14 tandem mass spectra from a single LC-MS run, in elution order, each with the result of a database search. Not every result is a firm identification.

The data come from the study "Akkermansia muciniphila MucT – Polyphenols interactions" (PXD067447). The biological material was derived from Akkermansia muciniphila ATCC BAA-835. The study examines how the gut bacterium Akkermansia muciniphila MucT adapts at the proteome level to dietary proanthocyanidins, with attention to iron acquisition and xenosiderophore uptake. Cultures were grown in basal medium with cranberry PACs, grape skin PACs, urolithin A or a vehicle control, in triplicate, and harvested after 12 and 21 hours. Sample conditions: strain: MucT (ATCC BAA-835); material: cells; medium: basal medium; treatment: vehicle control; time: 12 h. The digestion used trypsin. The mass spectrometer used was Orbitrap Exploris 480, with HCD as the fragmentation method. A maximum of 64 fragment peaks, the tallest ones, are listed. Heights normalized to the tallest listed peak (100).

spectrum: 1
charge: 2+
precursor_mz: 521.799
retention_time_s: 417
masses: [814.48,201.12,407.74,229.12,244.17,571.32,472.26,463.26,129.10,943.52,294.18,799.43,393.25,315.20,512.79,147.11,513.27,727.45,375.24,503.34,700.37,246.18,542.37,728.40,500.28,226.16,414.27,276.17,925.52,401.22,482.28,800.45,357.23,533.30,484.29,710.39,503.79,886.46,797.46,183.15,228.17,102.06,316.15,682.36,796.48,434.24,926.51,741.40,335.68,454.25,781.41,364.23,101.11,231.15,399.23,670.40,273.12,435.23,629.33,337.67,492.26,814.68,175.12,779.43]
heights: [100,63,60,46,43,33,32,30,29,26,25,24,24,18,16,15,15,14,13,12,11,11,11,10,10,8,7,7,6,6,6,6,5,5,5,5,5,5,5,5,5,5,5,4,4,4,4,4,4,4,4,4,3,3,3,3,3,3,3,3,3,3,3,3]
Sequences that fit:
- VESGQKVAPK: near certain, 99%
Taxon: Akkermansia muciniphila; Observed mass: 1041.583 Da
Peak assignments: 814.48 [y8], 201.12 [a2], 407.74 [y8(2+)], 229.12 [b2], 244.17 [y2], 472.26 [y9(2+)], 463.26 [y9-H2O(2+)], 129.10 [y1-H2O], 943.52 [y9], 799.43 [b8], 315.20 [y3], 147.11 [y1], 727.45 [y7], 542.37 [y5], 728.40 [b7], 226.16 [y2-H2O], 414.27 [y4], 925.52 [y9-H2O], 401.22 [int. SGQK], 228.17 [int. KV], 102.06 [imm E], 316.15 [b3], 781.41 [b8-H2O], 364.23 [y7(2+)], 101.11 [imm K], 399.23 [y8-NH3(2+)], 273.12 [int. SGQ], 629.33 [b6]

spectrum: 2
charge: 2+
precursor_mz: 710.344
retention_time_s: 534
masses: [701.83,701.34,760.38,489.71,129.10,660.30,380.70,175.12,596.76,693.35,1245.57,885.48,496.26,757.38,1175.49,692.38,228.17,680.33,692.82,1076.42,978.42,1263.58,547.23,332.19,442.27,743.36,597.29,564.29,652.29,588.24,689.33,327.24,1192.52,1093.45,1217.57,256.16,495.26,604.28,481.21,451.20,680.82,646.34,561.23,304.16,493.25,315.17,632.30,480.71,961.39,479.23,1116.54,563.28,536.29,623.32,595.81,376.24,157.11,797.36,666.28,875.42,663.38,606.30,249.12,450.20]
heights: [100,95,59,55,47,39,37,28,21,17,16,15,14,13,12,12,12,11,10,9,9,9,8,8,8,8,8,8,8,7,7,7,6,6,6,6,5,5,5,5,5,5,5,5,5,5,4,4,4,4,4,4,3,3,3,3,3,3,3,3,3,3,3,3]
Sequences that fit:
- VKVDCDHYRER: near certain, 99%
Observed mass: 1418.673 Da
Peak assignments: 701.83 [prec-NH3(2+)], 701.34 [prec-H2O(2+)], 760.38 [y5], 489.71 [y7(2+)], 660.30 [b6], 380.70 [y5(2+)], 175.12 [y1], 596.76 [y9(2+)], 1245.57 [b10], 1175.49 [y9-NH3], 228.17 [b2], 1076.42 [y8-NH3], 978.42 [y7], 547.23 [y8(2+)], 442.27 [b4], 743.36 [y5-NH3], 652.29 [y10-NH3(2+)], 588.24 [y9-NH3(2+)], 327.24 [b3], 1192.52 [y9], 1093.45 [y8], 1217.57 [a10], 481.21 [y7-NH3(2+)], 304.16 [y2], 961.39 [y7-NH3], 157.11 [y1-H2O], 797.36 [b7], 875.42 [y6], 606.30 [y4-NH3]

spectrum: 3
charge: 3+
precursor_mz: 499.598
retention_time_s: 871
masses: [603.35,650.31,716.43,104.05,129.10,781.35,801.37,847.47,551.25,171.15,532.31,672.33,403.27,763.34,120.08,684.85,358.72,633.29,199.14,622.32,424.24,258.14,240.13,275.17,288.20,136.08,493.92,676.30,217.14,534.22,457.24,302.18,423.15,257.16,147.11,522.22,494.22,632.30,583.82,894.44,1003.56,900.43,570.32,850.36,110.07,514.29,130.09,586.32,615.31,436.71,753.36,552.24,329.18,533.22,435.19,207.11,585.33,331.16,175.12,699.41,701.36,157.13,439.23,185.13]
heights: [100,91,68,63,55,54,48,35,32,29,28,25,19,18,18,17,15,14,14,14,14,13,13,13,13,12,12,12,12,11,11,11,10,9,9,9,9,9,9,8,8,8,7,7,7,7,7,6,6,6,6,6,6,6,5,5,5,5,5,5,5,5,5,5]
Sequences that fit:
- KSDYGVMLAEKQK: near certain, 99%
Taxon: Akkermansia muciniphila; Observed mass: 1495.772 Da
Peak assignments: 603.35 [y5], 650.31 [b6], 716.43 [y6], 104.05 [imm M], 129.10 [y1-H2O], 781.35 [b7], 847.47 [y7], 551.25 [b5], 532.31 [y4], 403.27 [y3], 684.85 [y12(2+)], 358.72 [y6(2+)], 633.29 [b6-NH3], 622.32 [a6], 424.24 [y7(2+)], 258.14 [y2-NH3], 275.17 [y2], 136.08 [imm Y], 493.92 [prec-NH3(3+)], 534.22 [b5-NH3], 457.24 [int. AEKQ], 302.18 [y5(2+)], 423.15 [int. SDYG], 257.16 [y2-H2O], 147.11 [y1], 494.22 [b4], 632.30 [b6-H2O], 583.82 [y10(2+)], 894.44 [b8], 1003.56 [y9], 514.29 [y4-H2O], 130.09 [y1-NH3], 586.32 [y5-NH3], 753.36 [a7], 329.18 [int. AEK], 435.19 [int. DYGV], 585.33 [y5-H2O], 331.16 [b3], 157.13 [int. LA-CO], 185.13 [int. LA]

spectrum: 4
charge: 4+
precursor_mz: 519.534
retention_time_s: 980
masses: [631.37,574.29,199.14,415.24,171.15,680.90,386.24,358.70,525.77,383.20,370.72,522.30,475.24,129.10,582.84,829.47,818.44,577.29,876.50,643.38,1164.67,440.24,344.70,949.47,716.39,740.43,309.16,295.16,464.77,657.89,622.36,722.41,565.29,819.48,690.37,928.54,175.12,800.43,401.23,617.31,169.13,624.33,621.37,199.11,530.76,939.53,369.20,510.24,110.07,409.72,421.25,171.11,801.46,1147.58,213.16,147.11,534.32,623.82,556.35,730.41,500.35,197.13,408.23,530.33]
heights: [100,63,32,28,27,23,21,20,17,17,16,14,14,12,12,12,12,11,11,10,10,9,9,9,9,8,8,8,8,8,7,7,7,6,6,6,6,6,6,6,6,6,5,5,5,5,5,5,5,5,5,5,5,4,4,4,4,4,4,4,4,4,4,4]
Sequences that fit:
- KHDHVVLVPTMGALHAGHR: near certain, 99%
Taxon: Akkermansia muciniphila; Observed mass: 2074.107 Da
Peak assignments: 574.29 [y11(2+)], 415.24 [b7(2+)], 358.70 [b6(2+)], 525.77 [y10(2+)], 383.20 [y11(3+)], 475.24 [y9(2+)], 829.47 [b7], 818.44 [y8], 577.29 [y5], 440.24 [y4], 949.47 [y9], 716.39 [b6], 309.16 [b5(2+)], 464.77 [b8(2+)], 565.29 [y11-H2O(2+)], 690.37 [y6], 928.54 [b8], 175.12 [y1], 617.31 [b5], 624.33 [y12(2+) iso1], 369.20 [y3], 110.07 [imm H], 409.72 [y8(2+)], 1147.58 [y11], 623.82 [y12(2+)]
Probably mixed in: VVVPPKGAAPSAVPAAK/3 at m/z 520.32, with 147.11 [y1], 199.14 [b2], 386.24 [y4], 556.35 [y6], 643.38 [y7], 740.43 [y8], 939.53 [y11], 1164.67 [y13]

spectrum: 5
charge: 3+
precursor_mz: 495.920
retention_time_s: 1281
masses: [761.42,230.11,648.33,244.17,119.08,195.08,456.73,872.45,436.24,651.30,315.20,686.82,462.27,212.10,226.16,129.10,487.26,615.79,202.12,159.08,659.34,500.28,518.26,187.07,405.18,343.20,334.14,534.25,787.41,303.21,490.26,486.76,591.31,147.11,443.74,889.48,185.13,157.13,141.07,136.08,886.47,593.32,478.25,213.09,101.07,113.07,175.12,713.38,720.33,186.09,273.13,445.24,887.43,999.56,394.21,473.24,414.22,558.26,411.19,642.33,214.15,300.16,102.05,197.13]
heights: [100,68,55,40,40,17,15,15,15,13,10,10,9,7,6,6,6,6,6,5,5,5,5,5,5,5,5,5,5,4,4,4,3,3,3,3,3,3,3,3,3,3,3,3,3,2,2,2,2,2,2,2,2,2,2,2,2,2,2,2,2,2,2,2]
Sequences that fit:
- GENWLVQSGPDKR: very likely, 90%
Taxon: Akkermansia muciniphila; Observed mass: 1484.738 Da
Peak assignments: 159.08 [a2], 659.34 [y6], 500.28 [y9(2+)], 187.07 [b2], 787.41 [y7], 303.21 [y2], 443.74 [y8(2+)], 886.47 [y8], 593.32 [y10(2+)], 101.07 [imm Q], 175.12 [y1], 999.56 [y9], 394.21 [y7(2+)], 642.33 [y6-NH3], 102.05 [imm E]
Probably mixed in: TQLGEFAPK/2 at m/z 495.77, with 147.11 [y1], 230.11 [b2], 244.17 [y2], 315.20 [y3], 343.20 [b3], 462.27 [y4], 591.31 [y5], 648.33 [y6], 761.42 [y7]

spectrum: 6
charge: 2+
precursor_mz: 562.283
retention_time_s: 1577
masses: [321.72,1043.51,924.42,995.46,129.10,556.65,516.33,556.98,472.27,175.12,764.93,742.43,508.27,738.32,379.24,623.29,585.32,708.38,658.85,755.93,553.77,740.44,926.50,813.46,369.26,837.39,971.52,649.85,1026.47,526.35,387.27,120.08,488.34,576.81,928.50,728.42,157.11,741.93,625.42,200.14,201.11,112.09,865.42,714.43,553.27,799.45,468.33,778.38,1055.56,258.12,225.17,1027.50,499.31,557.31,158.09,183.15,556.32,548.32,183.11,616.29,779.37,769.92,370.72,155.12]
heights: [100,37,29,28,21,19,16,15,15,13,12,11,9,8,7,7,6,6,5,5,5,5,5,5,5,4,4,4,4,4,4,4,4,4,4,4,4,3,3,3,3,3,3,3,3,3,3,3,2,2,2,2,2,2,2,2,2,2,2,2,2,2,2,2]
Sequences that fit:
- KASVDDWFR: near certain, 99%
Taxon: Akkermansia muciniphila; Observed mass: 1122.551 Da
Peak assignments: 924.42 [y7], 995.46 [y8], 175.12 [y1], 508.27 [y3], 738.32 [y5], 623.29 [y4], 553.77 [prec-NH3(2+)], 837.39 [y6], 120.08 [imm F], 157.11 [y1-H2O], 200.14 [b2], 112.09 [imm R-NH3], 553.27 [prec-H2O(2+)], 158.09 [y1-NH3], 183.11 [b2-NH3], 616.29 [b6]
Probably mixed in: RIVFPEGEDVRVLR/3 at m/z 562.32, with 369.26 [b3], 387.27 [y3], 516.33 [b4], 742.43 [b6], 1043.51 [b9]

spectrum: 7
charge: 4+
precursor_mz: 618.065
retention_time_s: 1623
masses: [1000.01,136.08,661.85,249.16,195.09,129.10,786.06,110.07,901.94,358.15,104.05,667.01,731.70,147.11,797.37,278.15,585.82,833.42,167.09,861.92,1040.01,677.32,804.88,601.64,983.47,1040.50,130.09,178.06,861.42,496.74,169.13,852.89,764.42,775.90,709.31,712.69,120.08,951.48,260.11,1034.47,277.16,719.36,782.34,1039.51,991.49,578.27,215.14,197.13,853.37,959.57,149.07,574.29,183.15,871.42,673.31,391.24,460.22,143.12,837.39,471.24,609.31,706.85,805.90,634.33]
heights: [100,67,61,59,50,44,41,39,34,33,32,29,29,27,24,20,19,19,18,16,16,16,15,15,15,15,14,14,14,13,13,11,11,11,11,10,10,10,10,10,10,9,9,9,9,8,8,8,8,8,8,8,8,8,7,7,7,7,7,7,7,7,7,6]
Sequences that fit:
- LYGHPVHDIDQRQYLNELMK: near certain, 99%
Taxon: Akkermansia muciniphila; Observed mass: 2468.231 Da
Peak assignments: 1000.01 [y16(2+)], 136.08 [imm Y], 661.85 [y10(2+)], 249.16 [a2], 195.09 [int. GH], 129.10 [y1-H2O], 786.06 [y19(3+)], 110.07 [imm H], 901.94 [y14(2+)], 358.15 [int. YGH], 104.05 [imm M], 667.01 [y16(3+)], 731.70 [y18(3+)], 147.11 [y1], 278.15 [y2], 833.42 [y13(2+)], 167.09 [int. GH-CO], 861.92 [b14(2+)], 1040.01 [b17(2+)], 677.32 [int. PVHDID], 601.64 [y14(3+)], 130.09 [y1-NH3], 169.13 [int. PV-CO], 775.90 [y12(2+)], 712.69 [y17(3+)], 951.48 [y15(2+)], 277.16 [b2], 719.36 [y11(2+)], 991.49 [y16-NH3(2+)], 197.13 [int. PV], 574.29 [b10(2+)], 391.24 [y3], 460.22 [b8(2+)], 471.24 [b4], 634.33 [y5]

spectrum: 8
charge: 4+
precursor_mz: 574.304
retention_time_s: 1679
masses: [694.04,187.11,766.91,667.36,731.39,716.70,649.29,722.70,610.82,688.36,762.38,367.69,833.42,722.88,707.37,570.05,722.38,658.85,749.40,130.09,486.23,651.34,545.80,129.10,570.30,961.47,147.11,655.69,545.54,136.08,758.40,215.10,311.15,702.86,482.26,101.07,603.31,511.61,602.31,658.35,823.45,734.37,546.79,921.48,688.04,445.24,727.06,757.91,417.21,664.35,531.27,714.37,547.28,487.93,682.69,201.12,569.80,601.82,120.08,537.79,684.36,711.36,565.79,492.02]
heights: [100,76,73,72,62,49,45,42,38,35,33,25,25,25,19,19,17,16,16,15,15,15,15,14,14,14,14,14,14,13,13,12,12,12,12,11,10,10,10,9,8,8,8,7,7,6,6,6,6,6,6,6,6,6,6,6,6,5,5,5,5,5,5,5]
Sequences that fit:
- DVDRYLAQIEFTRRPSAEK: near certain, 99%
Taxon: Akkermansia muciniphila; Observed mass: 2293.187 Da
Peak assignments: 694.04 [y17(3+)], 187.11 [a2], 766.91 [y13(2+)], 667.36 [y11(2+)], 731.39 [y12(2+)], 716.70 [b18(3+)], 649.29 [b5], 610.82 [y10(2+)], 762.38 [b6], 833.42 [b7], 722.88 [y12-NH3(2+)], 570.05 [prec-NH3(4+)], 722.38 [y12-H2O(2+)], 658.85 [y11-NH3(2+)], 130.09 [y1-NH3], 486.23 [b4], 545.80 [y18(4+) iso1], 129.10 [y1-H2O], 570.30 [prec-NH3(4+) iso1], 961.47 [b8], 147.11 [y1], 655.69 [y16(3+)], 545.54 [y18(4+)], 136.08 [imm Y], 758.40 [y13-NH3(2+)], 215.10 [b2], 101.07 [imm Q], 511.61 [y13(3+)], 658.35 [y11-H2O(2+)], 823.45 [y14(2+)], 445.24 [y11(3+)], 727.06 [y18(3+)], 757.91 [y13-H2O(2+)], 417.21 [b7(2+)], 531.27 [y5], 487.93 [y12(3+)], 569.80 [prec-H2O(4+)], 601.82 [y10-H2O(2+)], 120.08 [imm F], 537.79 [b9(2+)], 492.02 [y16(4+)]

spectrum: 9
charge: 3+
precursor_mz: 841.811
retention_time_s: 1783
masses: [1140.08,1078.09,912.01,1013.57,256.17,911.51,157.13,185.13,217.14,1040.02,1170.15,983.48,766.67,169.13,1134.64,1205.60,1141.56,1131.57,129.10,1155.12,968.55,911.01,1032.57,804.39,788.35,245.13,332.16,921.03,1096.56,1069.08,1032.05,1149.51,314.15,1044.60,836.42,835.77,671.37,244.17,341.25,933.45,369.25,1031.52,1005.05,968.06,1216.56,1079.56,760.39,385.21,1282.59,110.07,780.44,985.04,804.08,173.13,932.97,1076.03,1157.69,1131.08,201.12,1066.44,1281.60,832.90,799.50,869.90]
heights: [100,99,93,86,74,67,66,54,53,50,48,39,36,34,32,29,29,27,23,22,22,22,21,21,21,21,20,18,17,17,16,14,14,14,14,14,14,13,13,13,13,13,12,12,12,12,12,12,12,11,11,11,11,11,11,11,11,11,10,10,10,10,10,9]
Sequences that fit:
- AIAIEGQNEAQIKIAESAAKLQVK: very likely, 90%
Taxon: Akkermansia muciniphila; Observed mass: 2522.411 Da
Peak assignments: 1078.09 [y20(2+)], 1013.57 [y19(2+)], 256.17 [b3], 157.13 [a2], 185.13 [b2], 1170.15 [y22(2+)], 1134.64 [y21(2+)], 129.10 [y1-H2O], 921.03 [y17(2+)], 1069.08 [y20-H2O(2+)], 1044.60 [y10], 244.17 [y4(2+)], 341.25 [a4], 369.25 [b4], 1005.05 [y19-NH3(2+)], 780.44 [y22(3+)], 985.04 [y18(2+)], 1157.69 [y11]

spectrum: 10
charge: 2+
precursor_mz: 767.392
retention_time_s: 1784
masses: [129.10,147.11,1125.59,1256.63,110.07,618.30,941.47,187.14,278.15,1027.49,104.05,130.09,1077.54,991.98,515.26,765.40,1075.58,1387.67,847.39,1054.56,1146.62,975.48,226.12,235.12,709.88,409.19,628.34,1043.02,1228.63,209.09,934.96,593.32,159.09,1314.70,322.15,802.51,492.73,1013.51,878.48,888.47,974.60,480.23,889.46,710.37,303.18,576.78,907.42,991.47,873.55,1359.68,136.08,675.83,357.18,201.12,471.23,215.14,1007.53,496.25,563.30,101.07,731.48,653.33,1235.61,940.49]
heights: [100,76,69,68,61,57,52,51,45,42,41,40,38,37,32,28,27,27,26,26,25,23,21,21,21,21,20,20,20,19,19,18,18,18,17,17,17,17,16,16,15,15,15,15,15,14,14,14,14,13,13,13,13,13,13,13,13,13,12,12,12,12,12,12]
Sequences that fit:
- DLQIAREDIAMMK: near certain, 98%
Taxon: Akkermansia muciniphila; Observed mass: 1532.769 Da
Peak assignments: 129.10 [y1-H2O], 147.11 [y1], 1125.59 [b10], 1256.63 [b11], 941.47 [b8], 278.15 [y2], 104.05 [imm M], 130.09 [y1-NH3], 1387.67 [b12], 1054.56 [b9], 975.48 [y8-H2O], 709.88 [y12(2+)], 409.19 [y3], 1228.63 [a11], 593.32 [y5], 480.23 [y4], 1359.68 [a12], 357.18 [b3], 201.12 [a2], 471.23 [b8(2+)], 563.30 [b10(2+)], 101.07 [imm Q], 653.33 [y11(2+)]
Probably mixed in: TIYERLGLEAPAHWDDNAVK/3 at m/z 766.72, with 215.14 [b2], 847.39 [y7], 1075.58 [b9], 1146.62 [b10], 1314.70 [b12]

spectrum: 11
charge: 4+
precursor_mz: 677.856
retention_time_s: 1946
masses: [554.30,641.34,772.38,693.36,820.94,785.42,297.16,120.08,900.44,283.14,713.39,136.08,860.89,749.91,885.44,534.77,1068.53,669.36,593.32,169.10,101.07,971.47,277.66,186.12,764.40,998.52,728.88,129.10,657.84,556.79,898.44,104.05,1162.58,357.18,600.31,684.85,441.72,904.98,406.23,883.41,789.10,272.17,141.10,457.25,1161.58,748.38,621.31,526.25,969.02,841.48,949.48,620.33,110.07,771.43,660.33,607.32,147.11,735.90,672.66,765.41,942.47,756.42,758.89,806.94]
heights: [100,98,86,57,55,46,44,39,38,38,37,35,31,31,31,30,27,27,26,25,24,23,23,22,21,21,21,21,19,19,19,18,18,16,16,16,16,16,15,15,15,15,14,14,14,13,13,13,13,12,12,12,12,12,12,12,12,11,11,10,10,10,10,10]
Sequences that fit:
- AGRTDVLKVMNEAIAAPAQMSPNAPR: near certain, 99%
Taxon: Akkermansia muciniphila; Observed mass: 2707.395 Da
Peak assignments: 554.30 [y5], 641.34 [y6], 772.38 [y7], 693.36 [b13(2+)], 820.94 [b16(2+)], 785.42 [b15(2+)], 297.16 [int. PAQ], 900.44 [y8], 713.39 [b7], 749.91 [b14(2+)], 534.77 [y10(2+)], 1068.53 [y10], 593.32 [b11(2+)], 169.10 [int. AP], 101.07 [a2], 971.47 [y9], 277.66 [y5(2+)], 657.84 [b12(2+)], 104.05 [imm M], 600.31 [b6], 684.85 [b13-NH3(2+)], 441.72 [y8-H2O(2+)], 904.98 [b18(2+)], 883.41 [y8-NH3], 272.17 [y2], 141.10 [int. AP-CO], 457.25 [y4], 526.25 [y10-NH3(2+)], 969.02 [b19(2+)]

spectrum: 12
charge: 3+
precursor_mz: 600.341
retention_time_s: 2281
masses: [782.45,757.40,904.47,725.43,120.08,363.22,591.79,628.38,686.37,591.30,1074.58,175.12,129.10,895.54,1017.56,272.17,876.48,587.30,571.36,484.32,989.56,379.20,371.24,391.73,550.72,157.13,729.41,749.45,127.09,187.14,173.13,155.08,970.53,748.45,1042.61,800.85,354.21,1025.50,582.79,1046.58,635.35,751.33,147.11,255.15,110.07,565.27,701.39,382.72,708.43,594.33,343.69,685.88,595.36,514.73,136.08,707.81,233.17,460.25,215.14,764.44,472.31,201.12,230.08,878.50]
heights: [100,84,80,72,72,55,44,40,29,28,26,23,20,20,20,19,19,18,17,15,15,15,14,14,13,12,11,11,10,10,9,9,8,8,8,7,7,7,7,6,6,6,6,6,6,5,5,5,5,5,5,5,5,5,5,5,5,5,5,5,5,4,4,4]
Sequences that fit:
- RLGMEVAFLGPGSLVPR: near certain, 99%
Taxon: Akkermansia muciniphila; Observed mass: 1798.001 Da
Peak assignments: 782.45 [y8], 757.40 [b7], 904.47 [b8], 725.43 [y7], 120.08 [imm F], 363.22 [y7(2+)], 628.38 [y6], 686.37 [b6], 1074.58 [b10], 175.12 [y1], 895.54 [y9], 1017.56 [b9], 272.17 [y2], 876.48 [a8], 587.30 [b5], 571.36 [y5], 484.32 [y4], 989.56 [a9], 379.20 [b7(2+)], 371.24 [y3], 391.73 [y8(2+)], 729.41 [a7], 127.09 [b2-NH3(2+)], 173.13 [int. SL-CO], 155.08 [int. GP], 1042.61 [y10], 354.21 [y3-NH3], 1046.58 [a10], 255.15 [y2-NH3], 382.72 [y8-H2O(2+)], 594.33 [prec-H2O(3+)], 343.69 [b6(2+)], 764.44 [y8-H2O], 201.12 [int. SL]

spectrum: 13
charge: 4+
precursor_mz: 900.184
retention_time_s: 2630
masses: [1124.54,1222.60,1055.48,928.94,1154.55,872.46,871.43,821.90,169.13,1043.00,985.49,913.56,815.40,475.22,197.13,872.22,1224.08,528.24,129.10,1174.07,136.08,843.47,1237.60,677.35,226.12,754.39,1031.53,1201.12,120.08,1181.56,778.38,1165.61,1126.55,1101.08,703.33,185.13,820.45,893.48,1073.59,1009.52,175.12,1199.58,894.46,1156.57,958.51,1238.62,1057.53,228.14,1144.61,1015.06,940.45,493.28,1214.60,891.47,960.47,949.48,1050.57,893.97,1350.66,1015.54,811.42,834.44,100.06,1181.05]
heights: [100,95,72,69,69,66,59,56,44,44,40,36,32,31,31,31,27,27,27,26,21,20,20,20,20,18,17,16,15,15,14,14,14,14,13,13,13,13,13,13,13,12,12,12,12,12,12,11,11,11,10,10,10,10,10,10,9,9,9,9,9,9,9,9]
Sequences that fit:
- LIHENFGEDVPVYDLDVSSDESVNAFFERVR: near certain, 99%
Taxon: Akkermansia muciniphila; Observed mass: 3596.707 Da
Peak assignments: 1124.54 [y19(2+)], 1222.60 [y21(2+)], 1055.48 [b9], 928.94 [b16(2+)], 1154.55 [b10], 871.43 [b15(2+)], 821.90 [y14(2+)], 169.13 [int. VP-CO], 1043.00 [y18(2+)], 985.49 [y17(2+)], 815.40 [y21(3+)], 475.22 [int. PVYD], 197.13 [int. VP], 528.24 [b9(2+)], 1174.07 [y20(2+)], 136.08 [imm Y], 677.35 [y11(2+)], 754.39 [b6], 120.08 [imm F], 778.38 [y13(2+)], 1126.55 [a10], 703.33 [int. PVYDLD], 175.12 [y1], 940.45 [b8], 493.28 [b4], 1350.66 [b12], 811.42 [b7]

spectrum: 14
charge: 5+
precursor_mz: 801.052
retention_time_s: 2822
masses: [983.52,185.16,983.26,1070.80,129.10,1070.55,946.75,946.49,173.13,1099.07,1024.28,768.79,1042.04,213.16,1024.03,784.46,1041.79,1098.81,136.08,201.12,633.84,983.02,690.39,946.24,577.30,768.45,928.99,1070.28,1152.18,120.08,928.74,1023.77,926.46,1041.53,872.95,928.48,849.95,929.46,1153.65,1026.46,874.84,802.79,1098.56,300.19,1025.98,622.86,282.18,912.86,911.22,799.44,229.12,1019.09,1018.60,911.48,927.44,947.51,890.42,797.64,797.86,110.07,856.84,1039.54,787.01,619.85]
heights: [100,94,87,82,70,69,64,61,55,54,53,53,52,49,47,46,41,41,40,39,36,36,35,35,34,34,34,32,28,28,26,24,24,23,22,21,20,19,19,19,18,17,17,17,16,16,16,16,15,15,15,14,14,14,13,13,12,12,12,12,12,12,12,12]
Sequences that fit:
- SDKPGRVAVNEILFATPAVAAIIREGATQKIPDVIVGGK: toss-up, 60%
Observed mass: 4000.224 Da
Peak assignments: 129.10 [y1-H2O], 768.79 [y23(3+) iso1], 784.46 [y8], 633.84 [b12(2+)], 690.39 [b13(2+)], 577.30 [b11(2+)], 768.45 [y23(3+)], 1152.18 [y23(2+)], 120.08 [imm F], 874.84 [y26(3+)], 799.44 [b15(2+)], 1018.60 [y20(2+)], 797.64 [prec-NH3(5+)]